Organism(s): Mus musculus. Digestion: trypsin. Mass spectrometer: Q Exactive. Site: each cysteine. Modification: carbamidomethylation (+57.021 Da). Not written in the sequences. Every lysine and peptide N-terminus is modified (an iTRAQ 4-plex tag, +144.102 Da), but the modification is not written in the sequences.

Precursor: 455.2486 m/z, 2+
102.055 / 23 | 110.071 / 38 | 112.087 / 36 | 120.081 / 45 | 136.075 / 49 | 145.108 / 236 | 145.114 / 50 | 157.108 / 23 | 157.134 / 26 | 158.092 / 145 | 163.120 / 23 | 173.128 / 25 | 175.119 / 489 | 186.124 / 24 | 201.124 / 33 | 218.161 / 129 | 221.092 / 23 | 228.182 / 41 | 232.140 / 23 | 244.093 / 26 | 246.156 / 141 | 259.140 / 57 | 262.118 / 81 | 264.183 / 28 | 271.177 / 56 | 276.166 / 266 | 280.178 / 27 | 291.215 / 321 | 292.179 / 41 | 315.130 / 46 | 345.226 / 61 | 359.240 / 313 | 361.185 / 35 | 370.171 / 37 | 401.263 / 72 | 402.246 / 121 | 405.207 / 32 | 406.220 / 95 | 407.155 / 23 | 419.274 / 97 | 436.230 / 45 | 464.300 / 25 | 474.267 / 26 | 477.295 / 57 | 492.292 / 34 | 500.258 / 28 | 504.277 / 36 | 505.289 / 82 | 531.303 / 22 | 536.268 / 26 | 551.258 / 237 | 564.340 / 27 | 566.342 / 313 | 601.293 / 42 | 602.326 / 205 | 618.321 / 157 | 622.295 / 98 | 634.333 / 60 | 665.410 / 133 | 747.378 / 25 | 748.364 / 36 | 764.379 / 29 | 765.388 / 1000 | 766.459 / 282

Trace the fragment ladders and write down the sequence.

The precursor appears at m/z 455.2486 with charge 2+; its neutral mass is 908.483 Da.

y ladder, starting at 19.018 for water plus a proton, read from the C-terminus:
y1 175.119: +156.101 = R
y3 359.240: +184.121 = a gap, perhaps A + L/I
y4 474.267: +115.027 = D
y? 602.326: +128.059 = a gap, perhaps Q, or A + G
Step from the final y ion to the whole peptide (MH+): 307.16 = Y with the terminal +144.10

b series from the N-terminal end, starting value H+ (1.007):
b? 436.230: +435.223 = a gap, perhaps Q + Y, after taking off the terminal +144.10
b? 551.258: +115.028 = D
b? 622.295: +71.037 = A
MH+ - H2O - last b ion: 269.18 = a gap, perhaps L/I + R

Given the precursor mass, the b ion at 622.295 and the y ion at 175.119 break bonds that are 113.08 apart: L/I

The steps fix Y[128.059]DALR, where a mass stands for residues that they leave open. I and L are not distinguished.

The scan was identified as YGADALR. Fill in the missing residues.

128.059 = GA (calculated 128.059)
Its calculated mass is 908.484 Da, and the precursor gives 908.483.

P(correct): 99%
Fragment annotation:
- 175.119: y1+
- 359.240: y3+
- 551.258: b4+
- 145.108: intact tag
- 602.326: y6+
- 158.092: y1-NH3+
- 622.295: b5+
- 271.177: y2-NH3+
- 136.075: imm(Y)
- 315.130: internal-GADA
- 436.230: b3+
- 112.087: imm(R-NH3)
- 280.178: a1+
- 244.093: internal-GAD
- 474.267: y4+
- 157.108: y1-H2O+